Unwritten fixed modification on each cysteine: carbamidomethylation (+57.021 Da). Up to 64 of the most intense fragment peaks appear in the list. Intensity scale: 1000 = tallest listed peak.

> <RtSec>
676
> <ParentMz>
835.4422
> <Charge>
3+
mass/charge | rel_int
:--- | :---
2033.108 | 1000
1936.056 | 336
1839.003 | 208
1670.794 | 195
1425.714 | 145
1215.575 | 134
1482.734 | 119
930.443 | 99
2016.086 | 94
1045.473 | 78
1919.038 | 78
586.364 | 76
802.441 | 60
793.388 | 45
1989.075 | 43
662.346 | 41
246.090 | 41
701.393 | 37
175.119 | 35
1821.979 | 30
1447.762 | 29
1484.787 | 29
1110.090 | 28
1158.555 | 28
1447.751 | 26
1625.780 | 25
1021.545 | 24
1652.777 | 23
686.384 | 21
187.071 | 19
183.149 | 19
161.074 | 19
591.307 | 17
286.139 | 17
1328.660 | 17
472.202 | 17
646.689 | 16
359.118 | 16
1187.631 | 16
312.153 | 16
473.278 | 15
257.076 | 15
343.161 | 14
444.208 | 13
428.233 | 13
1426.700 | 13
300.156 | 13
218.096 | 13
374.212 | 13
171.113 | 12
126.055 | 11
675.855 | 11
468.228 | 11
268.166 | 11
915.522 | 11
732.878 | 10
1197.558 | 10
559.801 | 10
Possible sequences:
* GDLGEPPPTRPTVGTNLTDIVAQR [0.99]
Mods: none
Calculated monoisotopic mass: 2503.3031 Da
Precursor error: +0.7 ppm
Share of listed intensity explained: 61%
Cleavages seen: 13 of 23
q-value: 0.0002
Observed mass: 2503.305 Da
Order taken from the database: G1-L3, P8-V13, G14-N16, A22-Q23
Explained peaks: 171.113 (int LG); 175.119 (y1); 187.071 (int GE); 286.139 (b3); 300.156 (int LGE); 343.161 (b4); 374.212 (y3); 444.208 (a5); 472.202 (b5); 473.278 (y4); 586.364 (y5); 701.393 (y6); 802.441 (y7); 915.522 (y8); 1110.090 (y21++); 1187.631 (y11); 1821.979 (y17-NH3); 1839.003 (y17); 1919.038 (y18-NH3); 1936.056 (y18); 2016.086 (y19-NH3); 2033.108 (y19)

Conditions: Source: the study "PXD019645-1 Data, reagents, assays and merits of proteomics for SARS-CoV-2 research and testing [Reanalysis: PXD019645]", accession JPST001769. Digestion enzyme: trypsin. Recorded on Orbitrap Fusion Lumos.